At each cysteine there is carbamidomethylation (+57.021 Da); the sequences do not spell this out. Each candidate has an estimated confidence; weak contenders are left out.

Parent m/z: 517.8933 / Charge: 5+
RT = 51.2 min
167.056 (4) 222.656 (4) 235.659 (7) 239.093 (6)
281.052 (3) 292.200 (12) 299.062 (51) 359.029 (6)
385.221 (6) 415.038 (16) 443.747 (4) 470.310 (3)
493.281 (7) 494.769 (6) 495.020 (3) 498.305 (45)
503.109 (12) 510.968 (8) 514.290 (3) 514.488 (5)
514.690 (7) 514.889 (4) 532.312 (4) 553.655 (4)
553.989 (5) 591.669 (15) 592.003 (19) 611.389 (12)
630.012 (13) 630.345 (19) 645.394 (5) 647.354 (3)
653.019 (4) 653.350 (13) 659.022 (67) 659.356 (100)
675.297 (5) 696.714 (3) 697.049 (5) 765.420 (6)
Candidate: VRELISDNQYRLIVNVNDLRR - 99%
Formula: C111H189N37O34 | Precursor error: +4.0 ppm | Intensity explained: 68% | Bond coverage: 10 of 20 | Protein: DNA replication licensing factor MCM3 (MCM3, P25205) | Location: 36-56 | Measured neutral mass: 2584.430 Da | Residues whose order the peaks leave open: V1-E3, Y10-I13, N15-D18, L19-R21
Annotation:
167.056 (4) [none] 222.656 (4) [y3^2+] 235.659 (7) [none] 239.093 (6) [none]
281.052 (3) [none] 292.200 (12) [none] 299.062 (51) [none] 359.029 (6) [none]
385.221 (6) [b3] 415.038 (16) [none] 443.747 (4) [y7^2+] 470.310 (3) [a4]
493.281 (7) [y8^2+] 494.769 (6) [none] 495.020 (3) [none] 498.305 (45) [b4]
503.109 (12) [none] 510.968 (8) [y12^3+] 514.290 (3) [precursor-H2O^5+] 514.488 (5) [precursor-NH3^5+]
514.690 (7) [precursor-NH3^5+ 13C] 514.889 (4) [precursor-NH3^5+ 13C2] 532.312 (4) [none] 553.655 (4) [y13^3+]
553.989 (5) [y13^3+ 13C] 591.669 (15) [y14^3+] 592.003 (19) [y14^3+ 13C] 611.389 (12) [b5]
630.012 (13) [y15^3+] 630.345 (19) [y15^3+ 13C] 645.394 (5) [none] 647.354 (3) [none]
653.019 (4) [none] 653.350 (13) [none] 659.022 (67) [y16^3+] 659.356 (100) [y16^3+ 13C]
675.297 (5) [none] 696.714 (3) [y17^3+] 697.049 (5) [y17^3+ 13C] 765.420 (6) [none]

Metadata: Sampled organism(s): Homo sapiens. Proteins were cut into peptides with trypsin. Note that fragmentation was by HCD.